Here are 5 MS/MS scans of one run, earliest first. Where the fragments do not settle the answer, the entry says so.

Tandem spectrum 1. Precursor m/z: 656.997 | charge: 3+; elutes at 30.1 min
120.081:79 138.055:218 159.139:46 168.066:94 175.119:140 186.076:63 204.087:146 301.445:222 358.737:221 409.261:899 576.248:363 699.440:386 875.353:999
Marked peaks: y1 175.119, y4++ 358.737, y5++ 409.261, b6 875.353, y4-NH3 699.440, immonium F 120.081
Match: (+229.16)-Y(+79.97)SSGGNFETPSK(+229.16)R with an M+1 precursor (0.50)

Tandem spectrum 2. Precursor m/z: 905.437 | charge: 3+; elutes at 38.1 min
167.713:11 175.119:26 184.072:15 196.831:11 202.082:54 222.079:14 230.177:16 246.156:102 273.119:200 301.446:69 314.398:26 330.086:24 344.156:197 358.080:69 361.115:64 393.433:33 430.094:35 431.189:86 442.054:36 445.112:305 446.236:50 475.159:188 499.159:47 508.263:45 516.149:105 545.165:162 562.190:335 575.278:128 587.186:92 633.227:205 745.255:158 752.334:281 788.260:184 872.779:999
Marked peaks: y1 175.119, y2 246.156, y4 446.236, y5 575.278, b2 508.263, b4 752.334
Match: (+229.16)-YDEDAK(+229.16)RPY(+79.97)FTVDEAEAR with an M+1 precursor (0.80); (+229.16)-YDEDAK(+229.16)RPYFT(+79.97)VDEAEAR with an M+1 precursor (0.10)
Species: Homo sapiens

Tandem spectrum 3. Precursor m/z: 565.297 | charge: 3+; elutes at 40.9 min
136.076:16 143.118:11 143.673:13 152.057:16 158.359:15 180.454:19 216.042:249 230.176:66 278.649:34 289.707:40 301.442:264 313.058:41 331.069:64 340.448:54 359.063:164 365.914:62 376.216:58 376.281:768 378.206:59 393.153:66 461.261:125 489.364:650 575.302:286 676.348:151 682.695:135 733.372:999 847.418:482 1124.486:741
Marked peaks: y1 376.281, y2 489.364, y4 847.418, b3 461.261, b4 575.302, b5 676.348, b6 733.372, internal-DY(+79.97)-CO 331.069, internal-DY(+79.97) 359.063, immonium Y 136.076, immonium Y(ph) 216.042
Match: (+229.16)-SGSNTGLDY(+79.97)IK(+229.16) with an M+1 precursor (0.99)
Species: Homo sapiens

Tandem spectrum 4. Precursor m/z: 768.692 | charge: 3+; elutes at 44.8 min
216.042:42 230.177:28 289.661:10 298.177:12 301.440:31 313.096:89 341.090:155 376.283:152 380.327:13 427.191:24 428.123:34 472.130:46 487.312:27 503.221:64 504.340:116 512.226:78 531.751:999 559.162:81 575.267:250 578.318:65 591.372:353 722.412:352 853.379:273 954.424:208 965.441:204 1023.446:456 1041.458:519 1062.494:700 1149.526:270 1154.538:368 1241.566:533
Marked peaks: y1 376.283, y2 504.340, y3 591.372, y4 722.412, y5 965.441, y6 1062.494, y6++ 531.751, y7 1149.526, y7++ 575.267, b3 578.318, b5 853.379, b6 954.424, b7 1041.458, b8 1154.538, b9 1241.566, y2-NH3 487.312, b7-H2O 1023.446, internal-LSP 298.177, internal-PY(+79.97)-CO 313.096, internal-PY(+79.97) 341.090, internal-SPY(+79.97) 428.123, internal-PY(+79.97)M 472.130, internal-SPY(+79.97)M 559.162, immonium Y(ph) 216.042
Match: (+229.16)-FSNC(+57.02)DTSLSPY(+79.97)MSQK(+229.16) with an M+1 precursor (0.99)
Species: Homo sapiens

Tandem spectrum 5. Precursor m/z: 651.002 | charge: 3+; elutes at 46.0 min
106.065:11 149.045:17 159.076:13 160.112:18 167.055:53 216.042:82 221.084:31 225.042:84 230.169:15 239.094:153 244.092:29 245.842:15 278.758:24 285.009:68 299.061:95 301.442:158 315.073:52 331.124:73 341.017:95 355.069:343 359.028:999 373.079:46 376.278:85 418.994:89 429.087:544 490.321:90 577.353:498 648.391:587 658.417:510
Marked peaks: y1 376.278, y2 490.321, y3 577.353, y4 648.391, b4 658.417, internal-AGD 244.092, internal-SAGD 331.124, immonium Y(ph) 216.042, cleaved tag 230.169
Match: (+229.16)-IMAISAGDAY(+79.97)ASNK(+229.16) with an M+1 precursor (0.45); (+229.16)-IMAIS(+79.97)AGDAYASNK(+229.16) with an M+1 precursor (0.35)

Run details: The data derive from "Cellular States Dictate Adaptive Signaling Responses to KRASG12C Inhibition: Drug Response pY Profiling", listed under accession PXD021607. The sample was sourced from Homo sapiens. Cells lysed in denaturing buffer, reduced/alkylated, trypsin digested, desalted; anti-phosphotyrosine (pY-1000) immunoprecipitation, TMT labelling, IMAC enrichment; nanoLC-MS/MS on Q Exactive HF-X with TMT quantification. Experimental condition: material: KRAS G12C lung cancer cell lines; genotype: KRAS G12C; extract: phosphotyrosine peptide enrichment (anti-pY-1000 and IMAC). The peptides come from proteins digested with trypsin.